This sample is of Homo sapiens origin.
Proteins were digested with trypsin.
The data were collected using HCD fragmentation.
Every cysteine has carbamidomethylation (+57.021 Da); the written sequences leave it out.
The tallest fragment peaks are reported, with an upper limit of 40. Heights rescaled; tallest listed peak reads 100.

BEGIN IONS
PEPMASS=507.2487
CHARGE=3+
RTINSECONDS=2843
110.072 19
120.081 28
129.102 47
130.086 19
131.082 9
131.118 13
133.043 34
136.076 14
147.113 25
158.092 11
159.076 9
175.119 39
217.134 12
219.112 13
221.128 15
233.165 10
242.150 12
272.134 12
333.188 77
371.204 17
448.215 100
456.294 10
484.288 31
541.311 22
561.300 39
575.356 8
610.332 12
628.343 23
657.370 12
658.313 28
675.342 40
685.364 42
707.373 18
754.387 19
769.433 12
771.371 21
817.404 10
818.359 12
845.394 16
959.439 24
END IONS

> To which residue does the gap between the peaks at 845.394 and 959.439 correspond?
A residue mass of 114.043, that of asparagine (N), matches the observed gap of 114.045.

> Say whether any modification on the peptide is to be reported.
Yes, specifically deamidation on N1.

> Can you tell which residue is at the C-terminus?
Arginine, R.

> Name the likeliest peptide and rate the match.
N[Deamidated]RVIGSGCNLDSAR (high, 99%)

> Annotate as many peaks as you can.
y4 448.215
y3 333.188
b7 685.364
y6 675.342
y5 561.300
y1 175.119
imm(C(cam)) 133.043
b4 484.288
y6-NH3 658.313
b9 959.439
b6 628.343
b5 541.311
b3 371.204
b8 845.394
a7 657.370
b2 272.134
b6-H2O 610.332
y1-NH3 158.092
a4 456.294
a8 817.404
int(SA-CO) 131.082
int(SA) 159.076

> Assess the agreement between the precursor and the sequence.
The calculated m/z comes out at 507.2476, for an error of +2.2 ppm.